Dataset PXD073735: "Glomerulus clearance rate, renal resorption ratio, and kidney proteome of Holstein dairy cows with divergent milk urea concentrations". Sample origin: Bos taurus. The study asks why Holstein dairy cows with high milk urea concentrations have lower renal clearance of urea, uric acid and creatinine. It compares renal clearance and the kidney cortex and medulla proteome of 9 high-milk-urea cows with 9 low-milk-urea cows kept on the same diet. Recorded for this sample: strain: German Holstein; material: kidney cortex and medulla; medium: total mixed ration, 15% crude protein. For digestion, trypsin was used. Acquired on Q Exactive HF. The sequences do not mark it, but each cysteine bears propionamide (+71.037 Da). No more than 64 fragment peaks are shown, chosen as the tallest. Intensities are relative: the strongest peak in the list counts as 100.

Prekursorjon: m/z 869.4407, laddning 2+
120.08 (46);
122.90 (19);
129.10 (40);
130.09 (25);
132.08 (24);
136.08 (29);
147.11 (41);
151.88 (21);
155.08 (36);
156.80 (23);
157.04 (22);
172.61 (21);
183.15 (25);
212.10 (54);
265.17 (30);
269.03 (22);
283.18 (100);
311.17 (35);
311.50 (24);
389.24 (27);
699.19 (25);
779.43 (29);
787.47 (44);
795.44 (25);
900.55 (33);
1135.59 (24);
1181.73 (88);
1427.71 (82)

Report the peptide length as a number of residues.
15 amino acid residues.

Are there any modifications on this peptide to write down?
None.

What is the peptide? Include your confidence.
GPGVYEDLQNYILEK (confidence 0.99)

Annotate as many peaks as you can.
283.18 a4
1427.71 y11
212.10 b3
147.11 y1
129.10 y1-18
155.08 b2
311.17 b4
779.43 y6
136.08 Y immonium
389.24 y3
130.09 y1-17

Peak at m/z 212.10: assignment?
m/z 212.10 is identified as b3, representing the first 3 residues (GPG), charge 1+.

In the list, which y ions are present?
y1, y3, y6 and y11.